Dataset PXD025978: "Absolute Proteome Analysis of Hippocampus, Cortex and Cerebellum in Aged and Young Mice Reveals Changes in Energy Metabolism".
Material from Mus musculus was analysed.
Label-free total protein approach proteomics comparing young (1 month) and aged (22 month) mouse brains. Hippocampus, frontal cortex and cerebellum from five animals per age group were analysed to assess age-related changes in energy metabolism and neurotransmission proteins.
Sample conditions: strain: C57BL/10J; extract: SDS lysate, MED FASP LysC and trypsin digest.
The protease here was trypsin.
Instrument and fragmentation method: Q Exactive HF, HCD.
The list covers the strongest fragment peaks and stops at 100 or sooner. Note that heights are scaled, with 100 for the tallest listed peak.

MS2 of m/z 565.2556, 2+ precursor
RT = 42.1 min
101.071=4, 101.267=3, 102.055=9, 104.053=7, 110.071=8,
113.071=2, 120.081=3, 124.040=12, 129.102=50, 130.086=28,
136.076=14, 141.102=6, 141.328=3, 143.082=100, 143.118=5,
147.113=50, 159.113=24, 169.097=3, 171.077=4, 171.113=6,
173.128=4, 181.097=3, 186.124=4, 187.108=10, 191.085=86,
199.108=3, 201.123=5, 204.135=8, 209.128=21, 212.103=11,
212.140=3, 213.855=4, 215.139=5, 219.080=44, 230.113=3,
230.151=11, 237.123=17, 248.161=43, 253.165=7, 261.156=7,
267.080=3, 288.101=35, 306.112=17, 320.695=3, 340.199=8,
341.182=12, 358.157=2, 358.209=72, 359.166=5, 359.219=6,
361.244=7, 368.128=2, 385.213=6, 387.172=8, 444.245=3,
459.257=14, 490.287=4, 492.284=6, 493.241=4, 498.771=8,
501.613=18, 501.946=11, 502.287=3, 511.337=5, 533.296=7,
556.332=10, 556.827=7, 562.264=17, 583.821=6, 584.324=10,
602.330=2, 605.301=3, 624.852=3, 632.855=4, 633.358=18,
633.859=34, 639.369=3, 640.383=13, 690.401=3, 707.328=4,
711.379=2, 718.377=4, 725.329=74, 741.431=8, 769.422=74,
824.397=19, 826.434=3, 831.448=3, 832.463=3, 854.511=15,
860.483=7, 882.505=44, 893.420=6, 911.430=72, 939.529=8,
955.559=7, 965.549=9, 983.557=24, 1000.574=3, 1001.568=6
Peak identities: y1 +K (147.113), y2 +N (261.156), y3 +P (358.209), y4 +T (459.257), y5 +C (562.264), y6 +Y (725.329), y7 +V (824.397), y8 +S (911.430), b2 +SM (219.080), b3 +S (306.112), y1-H2O (129.102), y1-NH3 (130.086), y3-H2O (340.199), y3-NH3 (341.182), y8-H2O (893.420), b3-H2O (288.101), b4-H2O (387.172), a2 (191.085), internal-SV-CO (159.113), internal-SV-H2O (169.097), internal-TP-CO (171.113), internal-TP-H2O (181.097), internal-SV (187.108), internal-TP (199.108), internal-PN (212.103), internal-YC (267.080), internal-YCT (368.128), imm. M (104.053), imm. Y (136.076)
Call: SMSVYCTPNK
Certainty: confident
Modified residues: none; Elemental formula: C47H76N12O16S2; Calculated monoisotopic mass: 1128.4944 Da; Precursor mass error: +2.0 ppm; Explained intensity: 49%; Backbone bonds with an ion: 8 of 9; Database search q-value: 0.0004; Protein: Sarcoplasmic/endoplasmic reticulum calcium ATPase 2 (Atp2a2, O55143); Protein positions: 493-502; Order not fixed by the main ion series: S1-M2